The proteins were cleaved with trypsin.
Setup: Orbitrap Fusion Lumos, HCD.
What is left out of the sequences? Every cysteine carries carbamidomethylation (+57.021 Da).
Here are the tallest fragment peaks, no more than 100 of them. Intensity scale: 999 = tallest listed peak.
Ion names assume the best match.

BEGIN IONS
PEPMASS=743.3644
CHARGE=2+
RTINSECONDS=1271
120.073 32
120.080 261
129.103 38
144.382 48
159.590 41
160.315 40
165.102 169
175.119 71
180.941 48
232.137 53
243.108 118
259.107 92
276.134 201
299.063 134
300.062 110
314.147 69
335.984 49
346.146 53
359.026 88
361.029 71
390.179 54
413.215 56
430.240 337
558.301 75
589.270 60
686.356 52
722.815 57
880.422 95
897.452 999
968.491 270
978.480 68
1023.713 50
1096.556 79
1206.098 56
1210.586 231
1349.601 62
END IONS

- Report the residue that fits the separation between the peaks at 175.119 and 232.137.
  The spacing of 57.018 matches glycine (G), whose residue mass is 57.021.

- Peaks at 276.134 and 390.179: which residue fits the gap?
  Subtraction gives 114.045, which matches the residue mass of asparagine (N) (114.043).

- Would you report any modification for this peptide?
  No, none.

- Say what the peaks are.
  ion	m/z
y1	175.12
y2	232.14
y4	430.24
y5	558.30
y6	686.36
y8	897.45
y9	968.49
y10	1096.56
y11	1210.59
b2	276.13
b3	390.18
b5	589.27
y4-NH3	413.22
y8-NH3	880.42
b2-NH3	259.11
QN internal	243.11
NQA internal	314.15
immonium F	120.08

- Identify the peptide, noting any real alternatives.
  FQNQAPNQQPTGR
Posterior probability: 0.99

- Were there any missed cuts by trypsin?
  Missed cleavages: none.

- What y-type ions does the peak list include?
  y1, y2, y4, y5, y6, y8, y9, y10 and y11.

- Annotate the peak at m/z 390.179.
  m/z 390.179, ion b3, the first 3 residues (FQN), charge 1+.